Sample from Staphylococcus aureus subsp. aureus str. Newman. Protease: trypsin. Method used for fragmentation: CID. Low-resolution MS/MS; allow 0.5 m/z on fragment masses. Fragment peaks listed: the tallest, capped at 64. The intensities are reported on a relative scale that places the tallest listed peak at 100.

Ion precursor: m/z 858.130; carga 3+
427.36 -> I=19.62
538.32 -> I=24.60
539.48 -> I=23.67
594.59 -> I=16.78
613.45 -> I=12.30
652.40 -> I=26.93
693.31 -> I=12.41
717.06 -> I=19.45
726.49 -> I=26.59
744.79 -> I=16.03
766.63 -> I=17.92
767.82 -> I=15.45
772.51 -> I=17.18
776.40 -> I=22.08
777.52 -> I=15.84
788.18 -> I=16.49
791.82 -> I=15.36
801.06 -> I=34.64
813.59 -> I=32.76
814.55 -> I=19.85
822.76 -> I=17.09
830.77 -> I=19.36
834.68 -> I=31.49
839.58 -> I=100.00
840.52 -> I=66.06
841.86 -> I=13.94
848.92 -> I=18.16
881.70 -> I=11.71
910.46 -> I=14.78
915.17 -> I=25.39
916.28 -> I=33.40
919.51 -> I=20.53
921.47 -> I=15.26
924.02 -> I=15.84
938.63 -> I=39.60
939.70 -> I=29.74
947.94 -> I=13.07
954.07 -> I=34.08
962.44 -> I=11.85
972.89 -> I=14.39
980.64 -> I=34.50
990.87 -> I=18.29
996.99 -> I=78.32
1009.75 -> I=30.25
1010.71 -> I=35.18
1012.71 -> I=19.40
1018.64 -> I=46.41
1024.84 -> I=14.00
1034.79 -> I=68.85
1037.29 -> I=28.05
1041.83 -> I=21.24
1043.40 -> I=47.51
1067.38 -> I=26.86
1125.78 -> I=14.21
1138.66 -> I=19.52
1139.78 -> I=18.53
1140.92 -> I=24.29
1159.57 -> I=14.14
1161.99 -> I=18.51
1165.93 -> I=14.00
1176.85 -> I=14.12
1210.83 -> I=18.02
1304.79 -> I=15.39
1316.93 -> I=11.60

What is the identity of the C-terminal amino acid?
R, arginine.

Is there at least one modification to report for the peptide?
Yes, the peptide carries a heavy SILAC label on R3 and a heavy SILAC label on R22.

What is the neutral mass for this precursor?
A neutral mass of 2571.368 Da follows from (m/z − 1.00728) × 3.

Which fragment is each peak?
613.45 (y5), 726.49 (y6 +L), 839.58 (y7 +I), 693.31 (y12++), 841.86 (y15++ +AII), 962.44 (b8), 538.32 (b9++ +I), 652.40 (b11++ +ID), 717.06 (b12++ +E), 766.63 (b13++ +V), 924.02 (b16++ +DSI), 980.64 (b17++ +L), 1037.29 (b18++ +I), 1159.57 (b20++ +DE), 915.17 (y16++ or b16-H2O++), 840.52 (y7 isotope)

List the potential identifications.
- VMR[Label:13C(6)15N(4)]PLHFAIIDEVDSILIDEAR[Label:13C(6)15N(4)] - near certain

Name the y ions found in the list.
y5, y6, y7, y12 and y15.

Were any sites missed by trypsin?
None.

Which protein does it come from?
Protein translocase subunit SecA 1 (secA1, A6QF62), residues 203 to 224.

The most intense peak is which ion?
The ion y7 accounts for m/z 839.58: the last 7 residues (ILIDEAR), charge 1+.